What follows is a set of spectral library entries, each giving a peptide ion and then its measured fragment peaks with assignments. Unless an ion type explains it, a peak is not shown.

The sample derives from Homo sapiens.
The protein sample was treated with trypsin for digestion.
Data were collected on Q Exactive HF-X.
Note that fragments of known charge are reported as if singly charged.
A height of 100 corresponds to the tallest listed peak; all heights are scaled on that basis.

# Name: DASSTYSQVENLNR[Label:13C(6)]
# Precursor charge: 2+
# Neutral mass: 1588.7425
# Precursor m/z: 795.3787
M/Z,RA (%),annotation
216.099,2.0,internal SQ
256.094,8.4,b3-H2O
274.103,11.7,b3
278.156,2.7,y2-NH3
295.183,8.7,y2
408.269,4.0,y3
444.171,10.1,b5-H2O
522.312,20.6,y4
606.314,3.3,y10-H2O^2+
633.344,2.3,y5-H2O
634.332,3.2,y5-NH3
651.353,33.9,y5
733.393,3.1,y6-NH3
750.425,31.1,y6
861.461,5.9,y7-NH3
878.482,25.6,y7
947.509,3.5,y8-H2O
948.484,10.9,y8-NH3
965.514,100.0,y8
1110.559,6.5,y9-H2O
1128.577,72.8,y9
1229.626,34.8,y10
1316.662,11.4,y11
1403.681,4.7,y12
Confidence: near certain